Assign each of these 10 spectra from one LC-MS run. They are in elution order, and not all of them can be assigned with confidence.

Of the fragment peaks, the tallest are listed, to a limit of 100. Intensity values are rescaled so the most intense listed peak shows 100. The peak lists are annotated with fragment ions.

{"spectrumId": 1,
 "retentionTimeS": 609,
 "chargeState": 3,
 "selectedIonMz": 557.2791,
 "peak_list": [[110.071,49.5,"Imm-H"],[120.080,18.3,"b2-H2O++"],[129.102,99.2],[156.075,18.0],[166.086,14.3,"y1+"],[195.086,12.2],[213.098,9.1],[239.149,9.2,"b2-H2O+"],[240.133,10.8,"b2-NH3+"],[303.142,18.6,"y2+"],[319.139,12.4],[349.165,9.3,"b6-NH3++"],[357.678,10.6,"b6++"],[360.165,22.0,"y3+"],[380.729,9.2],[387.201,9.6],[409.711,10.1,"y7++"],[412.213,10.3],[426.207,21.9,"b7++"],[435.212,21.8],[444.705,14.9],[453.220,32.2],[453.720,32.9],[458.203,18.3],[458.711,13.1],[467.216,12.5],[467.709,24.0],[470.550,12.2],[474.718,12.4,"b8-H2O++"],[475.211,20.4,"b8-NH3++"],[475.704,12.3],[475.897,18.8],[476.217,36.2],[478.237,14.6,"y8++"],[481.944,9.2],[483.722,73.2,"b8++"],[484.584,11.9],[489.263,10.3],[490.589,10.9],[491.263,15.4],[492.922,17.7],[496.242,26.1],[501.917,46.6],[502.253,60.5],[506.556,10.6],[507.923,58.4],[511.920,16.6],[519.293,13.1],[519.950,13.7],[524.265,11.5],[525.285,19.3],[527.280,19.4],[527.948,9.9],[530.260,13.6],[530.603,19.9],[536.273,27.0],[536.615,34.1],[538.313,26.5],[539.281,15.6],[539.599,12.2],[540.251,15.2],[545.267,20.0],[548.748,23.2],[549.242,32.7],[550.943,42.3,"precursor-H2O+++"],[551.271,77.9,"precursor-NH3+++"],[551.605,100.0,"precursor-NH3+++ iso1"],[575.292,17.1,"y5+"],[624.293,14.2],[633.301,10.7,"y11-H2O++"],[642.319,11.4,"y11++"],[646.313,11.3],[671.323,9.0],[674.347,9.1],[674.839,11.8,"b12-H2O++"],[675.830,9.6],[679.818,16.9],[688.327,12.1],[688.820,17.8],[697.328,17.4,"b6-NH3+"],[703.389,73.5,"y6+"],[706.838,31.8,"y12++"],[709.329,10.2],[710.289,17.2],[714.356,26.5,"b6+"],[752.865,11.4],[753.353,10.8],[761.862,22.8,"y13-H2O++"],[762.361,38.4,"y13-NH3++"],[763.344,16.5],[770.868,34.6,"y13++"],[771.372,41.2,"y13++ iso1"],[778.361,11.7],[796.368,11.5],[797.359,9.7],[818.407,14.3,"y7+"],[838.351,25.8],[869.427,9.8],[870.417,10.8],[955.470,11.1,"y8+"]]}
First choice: KQEGRDHDKSKGHF selected as M+1
Conf.: firm
Also possible: none
Chemical formula: C70H109N25O23; Monoisotopic mass: 1667.8128 Da; Measured neutral mass: 1668.815 Da (M+1 peak)

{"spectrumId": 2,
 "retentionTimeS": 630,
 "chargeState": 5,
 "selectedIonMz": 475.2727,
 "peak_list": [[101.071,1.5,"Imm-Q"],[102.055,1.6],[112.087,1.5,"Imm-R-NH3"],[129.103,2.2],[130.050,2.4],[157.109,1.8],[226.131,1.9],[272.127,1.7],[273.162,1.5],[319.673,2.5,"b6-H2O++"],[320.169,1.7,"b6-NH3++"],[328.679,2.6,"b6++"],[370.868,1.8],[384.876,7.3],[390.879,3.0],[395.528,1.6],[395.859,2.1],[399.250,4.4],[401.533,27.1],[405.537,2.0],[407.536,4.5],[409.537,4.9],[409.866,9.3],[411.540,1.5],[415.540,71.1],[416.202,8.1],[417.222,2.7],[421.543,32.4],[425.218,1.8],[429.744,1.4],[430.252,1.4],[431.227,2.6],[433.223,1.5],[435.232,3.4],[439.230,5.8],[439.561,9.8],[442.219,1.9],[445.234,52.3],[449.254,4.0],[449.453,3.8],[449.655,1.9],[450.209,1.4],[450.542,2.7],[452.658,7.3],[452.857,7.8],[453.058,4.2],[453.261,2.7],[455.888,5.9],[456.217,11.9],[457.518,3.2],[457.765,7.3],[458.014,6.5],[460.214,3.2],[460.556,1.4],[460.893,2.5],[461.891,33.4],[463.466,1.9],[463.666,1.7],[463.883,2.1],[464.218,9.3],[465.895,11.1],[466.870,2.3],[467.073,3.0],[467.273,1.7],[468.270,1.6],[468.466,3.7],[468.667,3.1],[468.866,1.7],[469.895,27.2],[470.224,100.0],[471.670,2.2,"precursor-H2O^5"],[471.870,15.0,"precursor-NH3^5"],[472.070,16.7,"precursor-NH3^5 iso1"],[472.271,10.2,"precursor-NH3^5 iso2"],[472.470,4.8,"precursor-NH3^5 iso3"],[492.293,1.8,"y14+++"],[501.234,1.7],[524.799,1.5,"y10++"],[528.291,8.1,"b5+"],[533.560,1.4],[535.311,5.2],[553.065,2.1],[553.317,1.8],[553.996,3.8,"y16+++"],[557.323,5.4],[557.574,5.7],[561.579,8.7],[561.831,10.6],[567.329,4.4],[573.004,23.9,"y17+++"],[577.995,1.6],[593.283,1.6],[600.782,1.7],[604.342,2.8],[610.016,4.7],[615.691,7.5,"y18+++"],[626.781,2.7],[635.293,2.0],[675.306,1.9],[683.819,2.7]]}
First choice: SGRGK(ac)QGGKARAKSKSRSSRAGL
Conf.: speculative
Also possible: (ac)-SGRGKQGGKARAKSKSRSSRAGL [speculative]
The doubt is over which residue is modified.
Measured neutral mass: 2371.327 Da

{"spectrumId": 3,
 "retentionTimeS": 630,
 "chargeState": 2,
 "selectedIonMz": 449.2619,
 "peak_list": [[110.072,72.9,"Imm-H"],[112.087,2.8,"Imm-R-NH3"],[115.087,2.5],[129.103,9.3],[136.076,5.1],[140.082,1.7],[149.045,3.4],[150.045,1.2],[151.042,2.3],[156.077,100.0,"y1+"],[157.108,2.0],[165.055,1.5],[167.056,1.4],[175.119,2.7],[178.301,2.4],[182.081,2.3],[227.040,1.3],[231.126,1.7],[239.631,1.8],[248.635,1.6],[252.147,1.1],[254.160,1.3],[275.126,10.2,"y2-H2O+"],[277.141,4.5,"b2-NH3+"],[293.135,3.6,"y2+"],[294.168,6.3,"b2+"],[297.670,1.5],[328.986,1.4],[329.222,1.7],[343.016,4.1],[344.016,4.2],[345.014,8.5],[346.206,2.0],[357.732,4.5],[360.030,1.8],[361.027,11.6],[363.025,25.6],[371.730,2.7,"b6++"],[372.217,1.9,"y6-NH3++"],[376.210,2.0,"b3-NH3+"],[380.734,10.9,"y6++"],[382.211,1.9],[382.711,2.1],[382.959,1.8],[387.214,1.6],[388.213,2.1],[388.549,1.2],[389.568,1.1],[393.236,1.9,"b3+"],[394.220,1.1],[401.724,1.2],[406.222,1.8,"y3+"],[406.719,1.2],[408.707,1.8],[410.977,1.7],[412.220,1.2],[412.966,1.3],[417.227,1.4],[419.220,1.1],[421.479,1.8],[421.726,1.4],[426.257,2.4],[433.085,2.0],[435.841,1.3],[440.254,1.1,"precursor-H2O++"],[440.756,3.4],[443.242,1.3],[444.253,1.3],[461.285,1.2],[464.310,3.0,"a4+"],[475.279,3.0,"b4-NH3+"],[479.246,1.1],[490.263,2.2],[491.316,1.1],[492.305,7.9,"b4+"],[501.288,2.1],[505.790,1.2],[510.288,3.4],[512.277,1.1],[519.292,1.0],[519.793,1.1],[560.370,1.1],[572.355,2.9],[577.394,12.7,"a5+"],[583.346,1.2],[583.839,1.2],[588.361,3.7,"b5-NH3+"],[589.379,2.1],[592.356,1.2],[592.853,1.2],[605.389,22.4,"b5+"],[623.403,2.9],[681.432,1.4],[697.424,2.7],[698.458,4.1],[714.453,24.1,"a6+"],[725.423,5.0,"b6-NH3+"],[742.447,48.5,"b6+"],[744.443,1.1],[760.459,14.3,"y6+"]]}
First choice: HRVVIHH
Conf.: firm
Also possible: none
Chemical formula: C40H64N16O8; Monoisotopic mass: 896.5093 Da; Mass error: -0.1 ppm; Species: Homo sapiens; Measured neutral mass: 896.509 Da; Termini: one end was not made by the enzyme

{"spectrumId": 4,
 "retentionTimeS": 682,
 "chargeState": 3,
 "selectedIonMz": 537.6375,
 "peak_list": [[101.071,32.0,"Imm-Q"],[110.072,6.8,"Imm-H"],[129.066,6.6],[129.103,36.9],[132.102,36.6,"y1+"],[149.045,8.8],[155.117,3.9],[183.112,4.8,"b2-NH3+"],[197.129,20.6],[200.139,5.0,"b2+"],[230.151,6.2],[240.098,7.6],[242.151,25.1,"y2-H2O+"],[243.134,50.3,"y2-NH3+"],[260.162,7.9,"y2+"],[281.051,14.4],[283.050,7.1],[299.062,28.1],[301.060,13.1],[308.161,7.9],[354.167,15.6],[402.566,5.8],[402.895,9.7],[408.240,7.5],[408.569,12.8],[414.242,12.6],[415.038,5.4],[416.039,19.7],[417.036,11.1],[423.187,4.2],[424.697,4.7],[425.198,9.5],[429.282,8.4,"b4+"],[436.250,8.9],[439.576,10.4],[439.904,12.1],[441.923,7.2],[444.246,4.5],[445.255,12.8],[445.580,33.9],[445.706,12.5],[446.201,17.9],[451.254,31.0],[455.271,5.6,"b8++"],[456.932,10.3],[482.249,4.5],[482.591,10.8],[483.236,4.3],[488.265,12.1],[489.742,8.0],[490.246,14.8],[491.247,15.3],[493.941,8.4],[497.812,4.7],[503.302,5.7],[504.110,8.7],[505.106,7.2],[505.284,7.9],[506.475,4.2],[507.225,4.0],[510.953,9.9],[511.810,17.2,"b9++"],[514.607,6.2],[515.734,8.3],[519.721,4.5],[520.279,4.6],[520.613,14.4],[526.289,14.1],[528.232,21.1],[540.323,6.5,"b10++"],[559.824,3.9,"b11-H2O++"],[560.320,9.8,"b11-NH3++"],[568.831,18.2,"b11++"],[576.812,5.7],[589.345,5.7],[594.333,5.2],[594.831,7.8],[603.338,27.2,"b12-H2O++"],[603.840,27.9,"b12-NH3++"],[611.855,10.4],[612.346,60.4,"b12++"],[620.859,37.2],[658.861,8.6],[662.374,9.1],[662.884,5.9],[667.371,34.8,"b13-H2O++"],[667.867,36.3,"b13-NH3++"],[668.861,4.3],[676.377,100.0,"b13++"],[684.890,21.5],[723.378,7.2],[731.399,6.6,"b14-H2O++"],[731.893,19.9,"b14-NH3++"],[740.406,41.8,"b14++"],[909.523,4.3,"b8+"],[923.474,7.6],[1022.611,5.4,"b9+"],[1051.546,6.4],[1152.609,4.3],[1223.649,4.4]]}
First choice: KATKSKQHLGGSQQL
Conf.: firm
Also possible: none
Chemical formula: C68H119N23O22; Monoisotopic mass: 1609.8900 Da; Mass error: +0.4 ppm; Species: Homo sapiens; Measured neutral mass: 1609.891 Da; Termini: one end was not made by the enzyme

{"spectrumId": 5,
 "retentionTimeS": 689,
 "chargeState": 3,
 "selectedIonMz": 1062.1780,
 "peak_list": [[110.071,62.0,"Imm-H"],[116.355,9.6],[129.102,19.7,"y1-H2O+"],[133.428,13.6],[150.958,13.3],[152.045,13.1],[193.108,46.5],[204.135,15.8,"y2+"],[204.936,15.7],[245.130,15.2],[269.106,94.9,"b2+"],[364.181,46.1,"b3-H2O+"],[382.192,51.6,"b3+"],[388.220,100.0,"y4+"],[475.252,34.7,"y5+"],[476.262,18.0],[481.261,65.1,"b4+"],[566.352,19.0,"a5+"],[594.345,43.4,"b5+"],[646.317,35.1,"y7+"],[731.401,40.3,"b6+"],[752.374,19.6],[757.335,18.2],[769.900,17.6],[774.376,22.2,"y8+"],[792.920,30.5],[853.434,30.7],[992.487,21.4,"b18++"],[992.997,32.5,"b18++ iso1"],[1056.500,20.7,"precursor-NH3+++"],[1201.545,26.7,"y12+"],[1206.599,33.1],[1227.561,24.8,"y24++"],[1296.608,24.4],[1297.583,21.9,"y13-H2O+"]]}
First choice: HMIVIHHKGGQAHHGTQNPSQDQGNSPSGK
Conf.: good
Also possible: none
Chemical formula: C132H206N48O43S; Monoisotopic mass: 3183.5129 Da; Mass error: -0.2 ppm; Species: Homo sapiens; Measured neutral mass: 3183.512 Da; Termini: one end was not made by the enzyme

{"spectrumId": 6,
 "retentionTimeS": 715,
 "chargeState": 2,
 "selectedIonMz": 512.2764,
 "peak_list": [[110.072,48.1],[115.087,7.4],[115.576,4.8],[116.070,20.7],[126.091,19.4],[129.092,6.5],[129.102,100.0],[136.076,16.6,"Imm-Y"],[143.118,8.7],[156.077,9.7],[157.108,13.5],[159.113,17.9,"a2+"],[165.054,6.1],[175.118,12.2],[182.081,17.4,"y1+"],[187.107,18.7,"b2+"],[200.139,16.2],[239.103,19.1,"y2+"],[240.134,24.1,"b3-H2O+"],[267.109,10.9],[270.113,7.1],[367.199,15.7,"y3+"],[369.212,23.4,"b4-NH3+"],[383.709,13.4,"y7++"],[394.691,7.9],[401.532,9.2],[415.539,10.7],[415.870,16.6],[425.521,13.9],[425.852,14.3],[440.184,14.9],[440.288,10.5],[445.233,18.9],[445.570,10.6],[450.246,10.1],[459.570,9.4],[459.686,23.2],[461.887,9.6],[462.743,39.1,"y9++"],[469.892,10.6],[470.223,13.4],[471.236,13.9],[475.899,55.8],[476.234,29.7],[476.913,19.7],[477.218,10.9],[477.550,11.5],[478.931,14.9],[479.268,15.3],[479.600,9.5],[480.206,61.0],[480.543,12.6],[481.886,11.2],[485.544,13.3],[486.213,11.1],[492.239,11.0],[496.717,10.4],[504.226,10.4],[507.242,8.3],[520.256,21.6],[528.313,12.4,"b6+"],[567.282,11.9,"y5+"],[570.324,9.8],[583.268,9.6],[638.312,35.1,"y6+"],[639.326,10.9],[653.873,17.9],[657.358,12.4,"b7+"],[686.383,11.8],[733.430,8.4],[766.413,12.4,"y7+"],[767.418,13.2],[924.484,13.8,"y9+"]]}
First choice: VSAKAAEKGY
Conf.: firm
Also possible: none
Chemical formula: C45H74N12O15; Monoisotopic mass: 1022.5397 Da; Mass error: -1.4 ppm; Species: Homo sapiens; Measured neutral mass: 1022.538 Da; Termini: one end was not made by the enzyme

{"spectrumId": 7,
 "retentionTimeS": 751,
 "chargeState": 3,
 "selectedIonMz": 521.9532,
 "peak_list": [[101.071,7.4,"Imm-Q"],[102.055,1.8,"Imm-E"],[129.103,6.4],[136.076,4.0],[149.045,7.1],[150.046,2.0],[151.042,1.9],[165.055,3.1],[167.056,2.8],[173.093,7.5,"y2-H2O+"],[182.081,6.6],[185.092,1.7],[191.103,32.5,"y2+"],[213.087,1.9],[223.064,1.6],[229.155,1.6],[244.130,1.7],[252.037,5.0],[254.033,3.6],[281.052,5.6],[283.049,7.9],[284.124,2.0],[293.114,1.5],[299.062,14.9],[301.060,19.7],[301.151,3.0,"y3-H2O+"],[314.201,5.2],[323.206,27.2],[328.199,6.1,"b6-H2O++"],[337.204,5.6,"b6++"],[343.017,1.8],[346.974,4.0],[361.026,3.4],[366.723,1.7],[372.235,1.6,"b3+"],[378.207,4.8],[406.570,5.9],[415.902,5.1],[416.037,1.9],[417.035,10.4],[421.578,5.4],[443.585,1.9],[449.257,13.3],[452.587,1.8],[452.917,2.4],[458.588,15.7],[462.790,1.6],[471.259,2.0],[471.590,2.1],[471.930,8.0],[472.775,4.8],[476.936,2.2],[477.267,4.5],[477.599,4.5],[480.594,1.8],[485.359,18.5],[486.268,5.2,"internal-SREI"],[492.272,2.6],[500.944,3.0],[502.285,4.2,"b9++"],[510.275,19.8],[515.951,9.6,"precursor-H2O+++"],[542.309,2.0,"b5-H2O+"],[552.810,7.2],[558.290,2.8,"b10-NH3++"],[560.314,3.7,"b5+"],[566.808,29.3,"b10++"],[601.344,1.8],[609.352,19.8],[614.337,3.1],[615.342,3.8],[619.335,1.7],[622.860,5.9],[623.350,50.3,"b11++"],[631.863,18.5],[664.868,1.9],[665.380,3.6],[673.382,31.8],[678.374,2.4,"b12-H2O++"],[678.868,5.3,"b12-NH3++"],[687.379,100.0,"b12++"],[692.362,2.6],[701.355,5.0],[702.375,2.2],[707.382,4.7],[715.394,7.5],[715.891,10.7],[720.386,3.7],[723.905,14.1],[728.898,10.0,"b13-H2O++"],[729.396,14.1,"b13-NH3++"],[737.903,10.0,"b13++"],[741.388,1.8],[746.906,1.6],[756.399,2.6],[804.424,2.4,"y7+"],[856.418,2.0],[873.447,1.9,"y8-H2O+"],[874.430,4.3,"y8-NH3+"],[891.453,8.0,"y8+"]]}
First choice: SKRSTISSREIQTA
Conf.: firm
Also possible: none
Chemical formula: C63H114N22O24; Monoisotopic mass: 1562.8376 Da; Mass error: +0.1 ppm; Species: Homo sapiens; Measured neutral mass: 1562.838 Da; Termini: one end was not made by the enzyme

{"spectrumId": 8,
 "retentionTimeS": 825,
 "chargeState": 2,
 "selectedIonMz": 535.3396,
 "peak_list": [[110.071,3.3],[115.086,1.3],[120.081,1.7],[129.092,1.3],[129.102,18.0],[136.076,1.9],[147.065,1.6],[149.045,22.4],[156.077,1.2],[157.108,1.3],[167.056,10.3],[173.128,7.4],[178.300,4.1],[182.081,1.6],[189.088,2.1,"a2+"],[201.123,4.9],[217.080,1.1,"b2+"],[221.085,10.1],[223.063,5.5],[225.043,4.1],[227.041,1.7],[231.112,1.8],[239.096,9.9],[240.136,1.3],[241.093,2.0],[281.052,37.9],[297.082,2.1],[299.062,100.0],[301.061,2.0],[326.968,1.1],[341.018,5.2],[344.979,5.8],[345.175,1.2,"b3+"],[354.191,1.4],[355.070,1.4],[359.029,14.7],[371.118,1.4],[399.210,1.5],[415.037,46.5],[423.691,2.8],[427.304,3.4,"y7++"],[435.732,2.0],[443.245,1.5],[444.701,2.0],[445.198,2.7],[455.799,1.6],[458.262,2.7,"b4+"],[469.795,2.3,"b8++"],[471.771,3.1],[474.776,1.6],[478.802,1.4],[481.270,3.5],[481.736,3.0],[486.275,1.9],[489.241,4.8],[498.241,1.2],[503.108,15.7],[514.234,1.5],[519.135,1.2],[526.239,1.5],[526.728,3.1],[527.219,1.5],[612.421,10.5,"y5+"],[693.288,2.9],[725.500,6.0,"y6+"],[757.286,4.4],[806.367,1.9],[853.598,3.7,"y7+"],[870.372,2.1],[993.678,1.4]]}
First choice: SEKLPRKVL
Conf.: tentative
Also possible: none
Measured neutral mass: 1068.665 Da

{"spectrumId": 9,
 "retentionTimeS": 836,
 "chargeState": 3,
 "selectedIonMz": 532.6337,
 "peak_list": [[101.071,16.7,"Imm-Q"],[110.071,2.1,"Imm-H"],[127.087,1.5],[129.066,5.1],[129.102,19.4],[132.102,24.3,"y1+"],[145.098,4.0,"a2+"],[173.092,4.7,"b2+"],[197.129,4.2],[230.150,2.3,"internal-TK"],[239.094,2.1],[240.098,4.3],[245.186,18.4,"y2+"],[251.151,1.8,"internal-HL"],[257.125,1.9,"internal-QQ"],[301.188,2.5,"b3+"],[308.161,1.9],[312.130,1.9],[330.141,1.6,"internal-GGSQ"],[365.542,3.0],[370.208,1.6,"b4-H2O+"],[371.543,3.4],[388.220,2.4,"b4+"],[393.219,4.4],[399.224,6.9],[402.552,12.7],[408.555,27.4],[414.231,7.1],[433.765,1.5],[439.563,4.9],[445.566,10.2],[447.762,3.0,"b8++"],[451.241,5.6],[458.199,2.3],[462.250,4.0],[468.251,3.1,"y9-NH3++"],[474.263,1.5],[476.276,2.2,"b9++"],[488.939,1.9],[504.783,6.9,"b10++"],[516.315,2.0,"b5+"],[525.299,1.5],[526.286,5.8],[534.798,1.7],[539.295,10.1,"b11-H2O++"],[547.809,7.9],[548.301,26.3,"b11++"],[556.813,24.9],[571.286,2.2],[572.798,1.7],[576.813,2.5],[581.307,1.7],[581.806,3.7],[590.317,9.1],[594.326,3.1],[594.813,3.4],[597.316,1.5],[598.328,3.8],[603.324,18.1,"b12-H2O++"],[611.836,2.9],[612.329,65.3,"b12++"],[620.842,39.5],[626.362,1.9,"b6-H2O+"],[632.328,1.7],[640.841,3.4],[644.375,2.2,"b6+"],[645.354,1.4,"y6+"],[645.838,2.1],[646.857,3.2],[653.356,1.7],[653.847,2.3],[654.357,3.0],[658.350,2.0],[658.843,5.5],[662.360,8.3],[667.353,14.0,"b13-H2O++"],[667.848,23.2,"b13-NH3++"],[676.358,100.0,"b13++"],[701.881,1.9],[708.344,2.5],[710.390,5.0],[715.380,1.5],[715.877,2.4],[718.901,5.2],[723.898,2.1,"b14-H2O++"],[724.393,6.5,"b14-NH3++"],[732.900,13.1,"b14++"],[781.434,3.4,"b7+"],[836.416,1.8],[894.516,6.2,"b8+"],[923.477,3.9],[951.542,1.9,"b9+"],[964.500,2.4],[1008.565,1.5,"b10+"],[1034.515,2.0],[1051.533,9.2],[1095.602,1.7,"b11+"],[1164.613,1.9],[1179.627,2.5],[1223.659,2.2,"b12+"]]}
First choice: ATKSKQHLGGSQQLL
Conf.: firm
Also possible: none
Chemical formula: C68H118N22O22; Monoisotopic mass: 1594.8791 Da; Mass error: +0.1 ppm; Species: Homo sapiens; Measured neutral mass: 1594.879 Da; Termini: one end was not made by the enzyme

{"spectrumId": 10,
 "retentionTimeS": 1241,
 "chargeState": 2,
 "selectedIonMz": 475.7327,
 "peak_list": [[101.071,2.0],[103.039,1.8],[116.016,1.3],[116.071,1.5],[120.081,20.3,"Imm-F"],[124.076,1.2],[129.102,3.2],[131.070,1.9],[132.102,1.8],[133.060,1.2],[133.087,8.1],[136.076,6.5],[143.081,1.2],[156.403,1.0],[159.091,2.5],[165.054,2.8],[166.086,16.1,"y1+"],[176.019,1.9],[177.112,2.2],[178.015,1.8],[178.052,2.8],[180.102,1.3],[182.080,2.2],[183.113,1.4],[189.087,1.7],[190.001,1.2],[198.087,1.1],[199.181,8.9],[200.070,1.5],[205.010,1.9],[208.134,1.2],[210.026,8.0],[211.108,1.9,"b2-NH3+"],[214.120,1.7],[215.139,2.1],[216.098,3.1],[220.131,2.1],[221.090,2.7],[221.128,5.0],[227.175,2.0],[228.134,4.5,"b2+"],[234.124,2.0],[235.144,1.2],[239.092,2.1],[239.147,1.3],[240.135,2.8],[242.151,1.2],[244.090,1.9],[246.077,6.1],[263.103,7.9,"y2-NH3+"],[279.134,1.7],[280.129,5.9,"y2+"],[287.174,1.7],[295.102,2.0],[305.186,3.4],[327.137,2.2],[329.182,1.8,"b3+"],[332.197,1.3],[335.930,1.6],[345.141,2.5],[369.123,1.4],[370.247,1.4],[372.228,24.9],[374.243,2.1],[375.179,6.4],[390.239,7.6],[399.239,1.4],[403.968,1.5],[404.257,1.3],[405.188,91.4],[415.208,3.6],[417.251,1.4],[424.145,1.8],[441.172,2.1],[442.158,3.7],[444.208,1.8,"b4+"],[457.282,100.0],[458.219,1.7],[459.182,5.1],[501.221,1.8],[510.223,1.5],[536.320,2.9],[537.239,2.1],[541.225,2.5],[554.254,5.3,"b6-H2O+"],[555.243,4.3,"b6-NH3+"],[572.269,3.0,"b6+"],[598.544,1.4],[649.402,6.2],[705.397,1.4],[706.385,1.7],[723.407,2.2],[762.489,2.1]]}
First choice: INTDGAVNF
Conf.: firm
Also possible: none
Chemical formula: C41H63N11O15; Monoisotopic mass: 949.4505 Da; Mass error: +0.4 ppm; Species: Homo sapiens; Measured neutral mass: 949.451 Da; Termini: one end was not made by the enzyme

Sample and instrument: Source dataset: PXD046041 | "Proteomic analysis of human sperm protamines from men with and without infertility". The biological material was derived from Homo sapiens. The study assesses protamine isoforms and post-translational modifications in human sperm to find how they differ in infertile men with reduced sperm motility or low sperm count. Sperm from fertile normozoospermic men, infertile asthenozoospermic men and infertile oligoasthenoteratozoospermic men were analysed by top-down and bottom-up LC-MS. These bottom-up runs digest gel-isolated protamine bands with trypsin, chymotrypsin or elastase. Protein digestion was performed with chymotrypsin. Measured on Orbitrap Fusion Lumos.